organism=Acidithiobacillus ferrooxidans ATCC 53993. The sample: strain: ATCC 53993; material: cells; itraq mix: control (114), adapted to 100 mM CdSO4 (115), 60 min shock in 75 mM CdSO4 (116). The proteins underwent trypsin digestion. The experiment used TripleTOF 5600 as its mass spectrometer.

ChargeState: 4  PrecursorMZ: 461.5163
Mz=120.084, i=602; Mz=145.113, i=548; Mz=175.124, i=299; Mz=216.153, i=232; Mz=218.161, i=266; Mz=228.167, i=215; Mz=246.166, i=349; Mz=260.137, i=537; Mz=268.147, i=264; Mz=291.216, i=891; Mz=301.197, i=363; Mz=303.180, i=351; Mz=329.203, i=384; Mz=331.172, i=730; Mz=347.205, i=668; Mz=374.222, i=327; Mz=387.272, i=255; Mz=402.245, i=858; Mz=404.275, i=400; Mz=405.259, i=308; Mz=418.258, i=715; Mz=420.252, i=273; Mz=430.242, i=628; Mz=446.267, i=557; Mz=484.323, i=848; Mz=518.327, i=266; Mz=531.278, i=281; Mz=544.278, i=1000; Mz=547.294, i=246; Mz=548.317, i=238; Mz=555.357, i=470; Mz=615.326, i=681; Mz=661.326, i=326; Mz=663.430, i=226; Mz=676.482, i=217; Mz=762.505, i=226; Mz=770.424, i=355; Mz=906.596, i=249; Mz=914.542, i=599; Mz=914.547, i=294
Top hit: (+144.10)-TTAENEFVMLK(+144.10)K(+144.10)
Probability: 99%
Modifications: an iTRAQ 4-plex tag on the N-terminus, an iTRAQ 4-plex tag on K11 and an iTRAQ 4-plex tag on K12
Chemical formula: C74[13C]9H139N18[15N]3O23S
Error: +4.0 ppm
Matched intensity: 21%
Protein: Keratin, type II cytoskeletal 5 (KRT5, P13647)
Position in protein: 266-277
Species: Homo sapiens
Neutral mass: 1842.036 Da
Stretches of unproven order: T1-T2, A3-E4, E6-F7, M9-K11
Labelled peaks: 120.084 imm F; 218.161 a1+; 291.216 y1+; 347.205 b2+; 404.275 y4++; 547.294 b4+; 661.326 b5+; 906.596 y5+